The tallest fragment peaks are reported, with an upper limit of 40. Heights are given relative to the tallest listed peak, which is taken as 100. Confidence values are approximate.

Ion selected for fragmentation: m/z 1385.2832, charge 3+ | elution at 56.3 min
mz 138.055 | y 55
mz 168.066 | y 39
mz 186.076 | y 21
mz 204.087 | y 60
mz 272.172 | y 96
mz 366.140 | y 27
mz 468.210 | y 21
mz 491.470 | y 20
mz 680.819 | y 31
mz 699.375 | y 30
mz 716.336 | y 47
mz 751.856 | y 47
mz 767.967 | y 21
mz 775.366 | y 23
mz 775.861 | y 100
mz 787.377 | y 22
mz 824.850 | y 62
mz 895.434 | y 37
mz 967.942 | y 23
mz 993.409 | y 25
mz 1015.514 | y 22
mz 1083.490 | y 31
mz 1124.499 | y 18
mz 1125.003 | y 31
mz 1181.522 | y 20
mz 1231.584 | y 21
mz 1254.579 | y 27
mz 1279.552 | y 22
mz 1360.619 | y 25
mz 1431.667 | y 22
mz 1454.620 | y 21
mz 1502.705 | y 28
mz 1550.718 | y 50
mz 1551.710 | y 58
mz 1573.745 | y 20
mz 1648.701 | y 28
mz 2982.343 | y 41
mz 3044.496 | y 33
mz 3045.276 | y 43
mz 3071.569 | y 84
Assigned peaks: 272.17: y2 +PR; 699.38: b4; 1015.51: b8; 1231.58: b10 +SE; 1360.62: b11 +E; 680.82: b11(2+); 1431.67: b12 +A; 716.34: b12(2+); 1502.71: b13 +A; 751.86: b13(2+); 1573.75: b14 +A; 787.38: b14(2+); 775.37: y15-H3PO4(2+); 1124.50: b22-H2O(2+); 468.21: internal-PPSAD; 1125.00: b22-H2O(2+) 13C
ID: [TMTpro]-EGAHTSGASEEAAAGSSESGSTLQPPSADSTPDVNQS[Phospho]PR
Assignment confidence: 25%
Runners-up: [TMTpro]-EGAHTSGASEEAAAGSSESGSTLQPPSADST[Phospho]PDVNQSPR - 10%; [TMTpro]-EGAHTSGASEEAAAGSSESGSTLQPPSADS[Phospho]TPDVNQSPR - 5%
Neutral mass: 4152.828 Da

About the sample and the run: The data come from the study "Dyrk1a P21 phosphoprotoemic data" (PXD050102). The origin of the sample is Mus musculus. Experimental condition: material: whole brain; time: postnatal day 21; extract: phosphopeptide immunoaffinity enrichment. Enzyme: trypsin. Instrument = Orbitrap Fusion; fragmentation = HCD.